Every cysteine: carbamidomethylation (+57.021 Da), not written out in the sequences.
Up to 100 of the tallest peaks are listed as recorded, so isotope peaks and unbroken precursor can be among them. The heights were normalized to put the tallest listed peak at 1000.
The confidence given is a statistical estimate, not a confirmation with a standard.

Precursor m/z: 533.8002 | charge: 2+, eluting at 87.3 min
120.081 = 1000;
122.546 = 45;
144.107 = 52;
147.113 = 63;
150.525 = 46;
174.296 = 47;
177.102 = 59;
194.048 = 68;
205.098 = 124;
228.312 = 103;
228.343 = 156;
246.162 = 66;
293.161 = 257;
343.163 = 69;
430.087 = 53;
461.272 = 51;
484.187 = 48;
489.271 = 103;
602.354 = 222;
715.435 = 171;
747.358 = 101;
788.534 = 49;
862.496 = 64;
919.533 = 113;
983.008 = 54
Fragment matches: y(1) = 147.113, y(4) = 489.271, y(5) = 602.354, y(6) = 715.435, y(7) = 862.496, y(8) = 919.533, b(2) = 205.098, y(5)-NH3 2+ = 293.161, a(2) = 177.102, int(LDN) = 343.163, Imm-F = 120.081
Putative peptide: FGFLLDNLK
Chance of being right: 99%
Elemental formula: C52H79N11O13
Monoisotopic mass: 1065.5859 Da
Protein's organism: Kingella kingae

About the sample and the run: Sampled organism(s): Kingella kingae PYKK081. Experimental condition: strain: KK03; genotype: wild type; material: purified type IV pili; medium: chocolate agar. Protein digestion was performed with trypsin. Which instrument? Orbitrap Exploris 480.